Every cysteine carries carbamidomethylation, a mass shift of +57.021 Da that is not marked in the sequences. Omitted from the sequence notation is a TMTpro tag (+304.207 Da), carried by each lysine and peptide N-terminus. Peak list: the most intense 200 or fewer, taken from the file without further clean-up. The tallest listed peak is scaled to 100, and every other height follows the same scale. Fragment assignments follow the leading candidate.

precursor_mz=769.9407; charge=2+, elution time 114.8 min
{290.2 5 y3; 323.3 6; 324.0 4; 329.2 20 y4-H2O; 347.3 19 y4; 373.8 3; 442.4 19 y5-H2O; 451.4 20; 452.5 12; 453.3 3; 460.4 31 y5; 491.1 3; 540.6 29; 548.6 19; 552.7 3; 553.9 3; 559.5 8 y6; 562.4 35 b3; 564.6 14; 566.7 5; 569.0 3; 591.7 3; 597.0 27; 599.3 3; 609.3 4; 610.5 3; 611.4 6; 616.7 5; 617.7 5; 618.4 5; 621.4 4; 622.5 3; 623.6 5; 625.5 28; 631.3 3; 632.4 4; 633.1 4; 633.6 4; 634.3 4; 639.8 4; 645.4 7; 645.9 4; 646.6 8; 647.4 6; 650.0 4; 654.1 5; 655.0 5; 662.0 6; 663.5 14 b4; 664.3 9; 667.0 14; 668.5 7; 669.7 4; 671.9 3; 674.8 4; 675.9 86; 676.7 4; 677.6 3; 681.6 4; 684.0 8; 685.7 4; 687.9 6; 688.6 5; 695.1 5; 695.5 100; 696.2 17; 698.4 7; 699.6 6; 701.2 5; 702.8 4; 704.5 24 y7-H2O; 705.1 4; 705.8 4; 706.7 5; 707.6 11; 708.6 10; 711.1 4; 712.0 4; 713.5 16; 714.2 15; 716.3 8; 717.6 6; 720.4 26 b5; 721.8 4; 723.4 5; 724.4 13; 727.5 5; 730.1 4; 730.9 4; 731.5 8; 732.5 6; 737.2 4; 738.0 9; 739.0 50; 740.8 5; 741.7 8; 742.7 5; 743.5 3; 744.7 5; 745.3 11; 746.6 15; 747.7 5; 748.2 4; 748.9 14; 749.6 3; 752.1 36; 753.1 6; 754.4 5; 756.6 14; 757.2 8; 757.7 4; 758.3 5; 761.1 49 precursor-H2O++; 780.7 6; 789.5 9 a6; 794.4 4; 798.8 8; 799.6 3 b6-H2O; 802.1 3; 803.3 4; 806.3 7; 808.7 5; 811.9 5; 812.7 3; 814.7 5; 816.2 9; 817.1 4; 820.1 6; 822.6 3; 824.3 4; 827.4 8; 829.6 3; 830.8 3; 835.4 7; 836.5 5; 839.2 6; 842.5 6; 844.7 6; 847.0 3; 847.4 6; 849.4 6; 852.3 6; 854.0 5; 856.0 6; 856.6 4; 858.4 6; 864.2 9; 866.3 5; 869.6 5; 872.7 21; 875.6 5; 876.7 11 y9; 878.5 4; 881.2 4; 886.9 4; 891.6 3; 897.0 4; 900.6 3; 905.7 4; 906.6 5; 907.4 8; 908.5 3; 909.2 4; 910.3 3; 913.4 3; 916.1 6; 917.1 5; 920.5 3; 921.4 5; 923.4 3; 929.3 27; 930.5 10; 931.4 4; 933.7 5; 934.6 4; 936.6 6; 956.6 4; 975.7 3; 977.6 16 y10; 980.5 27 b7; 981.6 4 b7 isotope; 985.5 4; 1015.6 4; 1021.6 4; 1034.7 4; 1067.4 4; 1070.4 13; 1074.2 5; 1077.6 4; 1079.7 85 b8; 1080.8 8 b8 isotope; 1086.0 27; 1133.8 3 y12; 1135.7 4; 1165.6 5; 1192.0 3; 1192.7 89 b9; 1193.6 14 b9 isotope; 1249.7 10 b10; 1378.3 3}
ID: TGVTGPYVLGTGL
Probability: 0.99
Other contenders: none found
Chemical formula: C64[13C]7H116N14[15N]2O21
Calculated mass: 1537.8676 Da
Precursor mass error: -0.5 ppm
Matched intensity: 28%
Protein match: ATP synthase peripheral stalk subunit b, mitochondrial (Atp5pb, Q9CQQ7)
Protein's organism: Mus musculus
Precursor neutral mass: 1537.867 Da
Order not fixed by the main ion series: G2-V3, P6-Y7, T11-L13

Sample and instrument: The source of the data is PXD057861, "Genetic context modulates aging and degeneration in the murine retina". Source organism: Mus musculus. For digestion, trypsin was used. Note that the data were acquired on Orbitrap Eclipse with CID fragmentation. MS2 resolution: low (0.5 m/z tolerance).